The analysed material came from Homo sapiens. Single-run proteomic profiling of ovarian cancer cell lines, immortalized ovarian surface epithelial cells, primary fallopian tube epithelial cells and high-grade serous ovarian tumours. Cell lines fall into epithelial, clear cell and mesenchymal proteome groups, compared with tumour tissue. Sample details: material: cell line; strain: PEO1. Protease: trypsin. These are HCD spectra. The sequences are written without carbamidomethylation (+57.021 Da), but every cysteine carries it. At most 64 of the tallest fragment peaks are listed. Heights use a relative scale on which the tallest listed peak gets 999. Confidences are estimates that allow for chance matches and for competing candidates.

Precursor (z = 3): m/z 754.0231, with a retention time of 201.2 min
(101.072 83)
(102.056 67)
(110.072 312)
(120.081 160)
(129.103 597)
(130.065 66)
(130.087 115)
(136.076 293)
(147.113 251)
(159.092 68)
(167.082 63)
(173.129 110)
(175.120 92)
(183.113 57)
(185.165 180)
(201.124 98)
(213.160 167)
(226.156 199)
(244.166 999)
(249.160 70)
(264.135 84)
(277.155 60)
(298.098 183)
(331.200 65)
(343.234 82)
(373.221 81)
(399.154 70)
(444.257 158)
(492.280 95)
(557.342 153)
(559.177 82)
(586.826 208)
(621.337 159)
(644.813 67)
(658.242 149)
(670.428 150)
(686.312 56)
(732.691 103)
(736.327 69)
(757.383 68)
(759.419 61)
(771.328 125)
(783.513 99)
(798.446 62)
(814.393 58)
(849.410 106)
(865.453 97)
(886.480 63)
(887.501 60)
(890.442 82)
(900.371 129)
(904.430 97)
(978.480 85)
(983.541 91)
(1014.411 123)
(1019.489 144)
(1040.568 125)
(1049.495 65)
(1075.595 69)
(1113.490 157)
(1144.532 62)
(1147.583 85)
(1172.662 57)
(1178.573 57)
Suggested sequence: HCNM[+15.9949]VLENVKEMWTEVPK (prob. 99%)
Modifications: oxidation on M4; Molecular formula: C97H154N26O30S3; Calculated mass: 2259.0486 Da; Backbone bonds with an ion: 12 of 17; Precursor neutral mass: 2259.047 Da; Residues whose order the peaks leave open: H1-C2, N3-M4, M12-E15
Assignments:
(101.072 83) (none)
(102.056 67) (Imm-E)
(110.072 312) (Imm-H)
(120.081 160) (none)
(129.103 597) (y1-H2O)
(130.065 66) (none)
(130.087 115) (y1-NH3)
(136.076 293) (none)
(147.113 251) (y1)
(159.092 68) (Imm-W)
(167.082 63) (none)
(173.129 110) (none)
(175.120 92) (none)
(183.113 57) (none)
(185.165 180) (none)
(201.124 98) (none)
(213.160 167) (none)
(226.156 199) (y2-H2O)
(244.166 999) (y2)
(249.160 70) (none)
(264.135 84) (none)
(277.155 60) (none)
(298.098 183) (b2)
(331.200 65) (none)
(343.234 82) (y3)
(373.221 81) (none)
(399.154 70) (none)
(444.257 158) (none)
(492.280 95) (none)
(557.342 153) (none)
(559.177 82) (b4)
(586.826 208) (none)
(621.337 159) (none)
(644.813 67) (none)
(658.242 149) (b5)
(670.428 150) (none)
(686.312 56) (none)
(732.691 103) (p-CH4SO+++)
(736.327 69) (none)
(757.383 68) (none)
(759.419 61) (none)
(771.328 125) (b6)
(783.513 99) (none)
(798.446 62) (none)
(814.393 58) (none)
(849.410 106) (none)
(865.453 97) (none)
(886.480 63) (none)
(887.501 60) (none)
(890.442 82) (y7)
(900.371 129) (b7)
(904.430 97) (none)
(978.480 85) (none)
(983.541 91) (none)
(1014.411 123) (b8)
(1019.489 144) (y8)
(1040.568 125) (none)
(1049.495 65) (none)
(1075.595 69) (none)
(1113.490 157) (b9)
(1144.532 62) (none)
(1147.583 85) (y9)
(1172.662 57) (none)
(1178.573 57) (none)